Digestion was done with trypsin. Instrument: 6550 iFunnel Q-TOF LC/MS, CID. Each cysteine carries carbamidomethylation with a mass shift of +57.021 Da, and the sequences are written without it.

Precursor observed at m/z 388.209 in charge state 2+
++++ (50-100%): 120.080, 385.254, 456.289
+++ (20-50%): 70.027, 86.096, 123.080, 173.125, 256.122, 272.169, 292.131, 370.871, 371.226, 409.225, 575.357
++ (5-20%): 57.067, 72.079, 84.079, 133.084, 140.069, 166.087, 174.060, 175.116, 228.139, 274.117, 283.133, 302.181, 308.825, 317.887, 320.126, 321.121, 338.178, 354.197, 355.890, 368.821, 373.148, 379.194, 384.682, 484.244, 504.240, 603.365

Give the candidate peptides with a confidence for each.
N(+0.98)GFALPR (highly likely)

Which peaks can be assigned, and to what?
86.096 -> immonium L/I, 120.080 -> immonium F, 175.116 -> y(1), 272.169 -> y(2), 292.131 -> a(3), 302.181 -> y(5)^2+, 320.126 -> b(3), 373.148 -> b(4)-H2O, 379.194 -> parent-H2O^2+, 385.254 -> y(3), 456.289 -> y(4), 504.240 -> b(5), 603.365 -> y(5)

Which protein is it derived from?
11S seed storage protein (L484_018618, W9RVS5, Morus notabilis), residues 47 to 53; number of other genes with the same peptide: 1.

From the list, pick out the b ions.
b3 and b5.